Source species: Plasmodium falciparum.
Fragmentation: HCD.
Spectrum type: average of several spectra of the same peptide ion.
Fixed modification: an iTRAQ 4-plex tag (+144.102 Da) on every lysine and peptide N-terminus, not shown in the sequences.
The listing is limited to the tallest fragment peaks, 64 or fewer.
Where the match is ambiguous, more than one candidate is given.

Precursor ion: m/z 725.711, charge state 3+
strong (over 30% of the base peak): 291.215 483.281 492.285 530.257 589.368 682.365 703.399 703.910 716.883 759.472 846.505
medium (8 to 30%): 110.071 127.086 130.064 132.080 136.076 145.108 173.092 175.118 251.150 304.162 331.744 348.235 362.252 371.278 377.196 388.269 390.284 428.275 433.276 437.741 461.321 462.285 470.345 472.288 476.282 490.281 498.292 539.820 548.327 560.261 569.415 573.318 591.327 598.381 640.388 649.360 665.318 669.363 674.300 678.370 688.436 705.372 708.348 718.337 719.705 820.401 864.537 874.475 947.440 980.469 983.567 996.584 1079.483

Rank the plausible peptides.
TMLTNDGSDIHSAVLSTIR
Conf.: near certain, 99%

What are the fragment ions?
175.118 [y(1)]; 476.282 [y(4)]; 589.368 [y(5)]; 688.436 [y(6)]; 759.472 [y(7)]; 846.505 [y(8)]; 983.567 [y(9)]; 492.285 [y(9)^2]; 678.370 [y(13)^2]; 377.196 [b(2)]; 490.281 [b(3)]; 591.327 [b(4)]; 705.372 [b(5)]; 820.401 [b(6)]; 1079.483 [b(9)]; 665.318 [b(11)^2]; 483.281 [y(9)-H2O^2]; 539.820 [y(10)-H2O^2]; 669.363 [y(13)-H2O^2]; 573.318 [b(4)-H2O]; 947.440 [b(8)-NH3]; 462.285 [a(3)]; 719.705 [p-H2O^3]; 251.150 [int. IH]; 110.071 [Imm-H]; 145.108 [intact tag]

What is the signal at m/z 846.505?
Peak at m/z 846.505, assigned y(8): the last 8 residues (SAVLSTIR), charge 1+.

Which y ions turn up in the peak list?
y1, y4, y5, y6, y7, y8, y9 and y13.

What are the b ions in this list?
b2, b3, b4, b5, b6, b9 and b11.